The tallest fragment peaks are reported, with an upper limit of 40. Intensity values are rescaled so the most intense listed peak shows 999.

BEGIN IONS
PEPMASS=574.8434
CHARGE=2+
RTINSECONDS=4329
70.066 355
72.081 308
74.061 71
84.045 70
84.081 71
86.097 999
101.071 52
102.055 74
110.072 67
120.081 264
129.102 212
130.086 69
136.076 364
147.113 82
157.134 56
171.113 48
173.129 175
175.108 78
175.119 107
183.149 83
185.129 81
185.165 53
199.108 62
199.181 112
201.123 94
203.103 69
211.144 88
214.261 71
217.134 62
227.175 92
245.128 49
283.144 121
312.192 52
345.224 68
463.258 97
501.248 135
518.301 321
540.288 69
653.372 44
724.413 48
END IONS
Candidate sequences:
1) IPTLAIHLDR: confident
Mass error: +0.8 ppm
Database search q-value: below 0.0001
From protein: aspartyl aminopeptidase (CNAG_01169, J9VNI6)
Position in protein: 185-194
Precursor neutral mass: 1147.672 Da
Order taken from the database: H7-D9
Explained peaks: 86.097 (imm L/I), 70.066 (imm P), 518.301 (y9++), 175.119 (y1), 211.144 (b2), 183.149 (a2), 185.129 (int. LA), 74.061 (imm T), 540.288 (y4), 110.072 (imm H), 199.108 (int. PT), 157.134 (int. LA-CO), 312.192 (b3), 171.113 (int. PT-CO), 724.413 (y6), 653.372 (y5)

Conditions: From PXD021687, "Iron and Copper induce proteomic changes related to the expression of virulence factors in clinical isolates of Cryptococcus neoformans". The sample originates from Cryptococcus neoformans VNI. Conditions of this sample: strain: clinical isolate 2807 (VNI); material: cytoplasmic protein extract of yeast cells; medium: minimal medium. Proteolysis was carried out with trypsin. The instrument used was Q Exactive HF.